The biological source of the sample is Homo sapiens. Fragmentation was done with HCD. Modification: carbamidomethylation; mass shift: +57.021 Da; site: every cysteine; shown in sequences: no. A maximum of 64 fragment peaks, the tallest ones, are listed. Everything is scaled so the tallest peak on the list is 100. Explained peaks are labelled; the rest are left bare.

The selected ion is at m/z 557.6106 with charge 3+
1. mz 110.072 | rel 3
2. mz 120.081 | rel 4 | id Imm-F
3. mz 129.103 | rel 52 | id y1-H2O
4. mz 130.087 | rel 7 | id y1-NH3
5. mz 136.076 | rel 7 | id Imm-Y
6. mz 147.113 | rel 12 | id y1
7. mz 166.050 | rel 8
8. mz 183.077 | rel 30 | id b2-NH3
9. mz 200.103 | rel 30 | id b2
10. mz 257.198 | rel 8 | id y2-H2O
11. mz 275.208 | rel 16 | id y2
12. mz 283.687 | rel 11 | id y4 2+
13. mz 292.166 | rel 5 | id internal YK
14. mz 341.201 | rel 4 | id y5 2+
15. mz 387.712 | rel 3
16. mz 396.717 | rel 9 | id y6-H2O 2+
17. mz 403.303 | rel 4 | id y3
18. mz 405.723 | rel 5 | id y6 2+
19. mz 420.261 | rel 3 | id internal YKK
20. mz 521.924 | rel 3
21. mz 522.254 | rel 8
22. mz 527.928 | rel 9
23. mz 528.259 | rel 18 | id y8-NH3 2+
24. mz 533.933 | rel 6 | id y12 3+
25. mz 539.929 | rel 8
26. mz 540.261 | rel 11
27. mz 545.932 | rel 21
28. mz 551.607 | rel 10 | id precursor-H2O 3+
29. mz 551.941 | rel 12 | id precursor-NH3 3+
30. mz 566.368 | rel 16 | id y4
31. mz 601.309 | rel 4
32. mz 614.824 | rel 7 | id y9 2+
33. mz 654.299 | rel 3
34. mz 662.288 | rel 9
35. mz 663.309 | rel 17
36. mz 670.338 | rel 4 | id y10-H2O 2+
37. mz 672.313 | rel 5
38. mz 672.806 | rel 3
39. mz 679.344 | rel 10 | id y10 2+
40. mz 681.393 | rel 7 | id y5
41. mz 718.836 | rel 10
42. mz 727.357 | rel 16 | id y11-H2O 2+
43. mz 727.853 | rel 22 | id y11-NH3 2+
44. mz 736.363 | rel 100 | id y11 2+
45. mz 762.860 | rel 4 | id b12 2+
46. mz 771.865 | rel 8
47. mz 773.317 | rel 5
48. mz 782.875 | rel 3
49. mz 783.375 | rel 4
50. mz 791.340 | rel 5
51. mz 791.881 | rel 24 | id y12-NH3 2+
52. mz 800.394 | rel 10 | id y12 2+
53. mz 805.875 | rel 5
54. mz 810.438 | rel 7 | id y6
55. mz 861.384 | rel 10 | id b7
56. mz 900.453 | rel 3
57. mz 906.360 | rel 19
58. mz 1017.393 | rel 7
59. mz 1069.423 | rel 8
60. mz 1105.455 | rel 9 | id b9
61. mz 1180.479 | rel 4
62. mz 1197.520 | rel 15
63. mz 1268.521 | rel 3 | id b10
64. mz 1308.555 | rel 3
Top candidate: AQNERFDEDYKKK (0.99)
Modified residues: none
Formula: C72H111N21O25
Monoisotopic mass: 1669.8060 Da
Intensity explained: 70%
Protein: Sulfotransferase 1C4 (SULT1C4, O75897)
Residues: 278-290
Protein's organism: Homo sapiens
Precursor neutral mass: 1669.810 Da
Order not shown by the fragments: R5-D7